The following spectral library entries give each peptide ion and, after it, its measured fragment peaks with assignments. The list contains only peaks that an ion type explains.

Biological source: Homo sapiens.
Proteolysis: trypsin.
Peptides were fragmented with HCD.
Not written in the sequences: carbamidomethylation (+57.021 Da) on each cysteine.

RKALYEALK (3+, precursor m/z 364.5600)
129.102 100 y1-H2O
130.086 49 y1-NH3
136.075 74 immonium Y
147.113 69 y1
169.618 8 b3-H2O²⁺
235.165 28 b4²⁺
260.197 7 y2
316.699 11 b5²⁺
331.232 26 y3
356.240 9 b3
358.554 13 p-H2O³⁺
416.736 39 b7²⁺
442.264 12 y4-H2O
459.280 11 y8-H2O²⁺
460.275 63 y4
469.325 28 b4
473.285 7 b8²⁺
623.341 51 y5
761.431 7 b6
832.476 22 b7
P(correct): 90%

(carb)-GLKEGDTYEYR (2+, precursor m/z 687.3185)
136.076 5 immonium Y
158.093 5 y1-NH3
175.119 21 y1
214.119 3 b2
242.187 8 int. LK
256.129 2 b5-NH3²⁺
321.156 4 y2-NH3
325.187 3 b3-NH3
338.183 35 y2
428.251 9 int. LKEG
430.192 4 int. KEGD
450.198 3 y3-NH3
453.246 4 b4-H2O
454.230 7 b4-NH3
467.224 3 y3
471.256 6 b4
572.251 4 y9-NH3²⁺
580.765 20 y9²⁺
630.289 7 y4
637.307 3 y10²⁺
713.325 3 y5-H2O
731.336 42 y5
846.362 11 y6
903.385 82 y7
1014.417 15 y8-H2O
1032.427 100 y8
1160.523 22 y9
P(correct): 99%

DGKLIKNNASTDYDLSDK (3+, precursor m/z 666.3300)
129.103 100 y1-H2O
130.087 6 y1-NH3
136.076 27 immonium Y
147.113 18 y1
186.124 12 int. GK
217.082 6 int. TD
229.094 7 int. NN
262.140 10 y2
283.141 14 b3-H2O
284.125 8 b3-NH3
301.150 11 b3
349.172 18 y3
396.224 12 b4-H2O
414.235 24 b4
428.226 9 int. KNNA
462.257 15 y4
499.324 5 a5
527.319 26 b5
577.283 8 y5
627.990 7 y17³⁺
629.324 5 b12²⁺
660.331 15 p-H2O³⁺
660.662 19 p-NH3³⁺
735.840 15 y13²⁺
740.347 21 y6
768.371 7 b14²⁺
792.378 12 y14²⁺
840.413 5 y15-NH3²⁺
848.923 19 y15²⁺
855.374 21 y7
956.423 31 y8
1043.453 53 y9
1114.484 6 y10
P(correct): 99%

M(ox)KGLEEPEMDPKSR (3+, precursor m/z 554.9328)
102.055 21 immonium E
104.053 11 immonium M
143.118 11 int. GL-CO
167.082 7 b3²⁺
171.113 13 int. GL
175.119 16 y1
199.108 8 int. EP-CO
212.140 17 b2-CH4SO
226.155 6 int. PK
227.103 15 int. EP
244.153 100 y4²⁺
259.093 6 int. EE
262.151 9 y2
276.138 14 b2
300.155 7 int. GLE
333.159 5 b3
367.187 13 y6²⁺
390.246 8 y3
401.194 5 b7²⁺
429.199 5 int. GLEE
473.171 11 int. PEMD
480.235 48 y8²⁺
487.299 69 y4
533.600 8 p-CH4SO³⁺
535.751 11 y9-H2O²⁺
575.285 7 b5
600.271 6 y10-H2O²⁺
602.325 17 y5
665.819 4 y11²⁺
694.331 13 y12²⁺
704.329 20 b6
733.367 20 y6
758.379 4 y13²⁺
862.410 8 y7
930.425 7 b8
959.463 27 y8
1176.493 6 b10
P(correct): 99%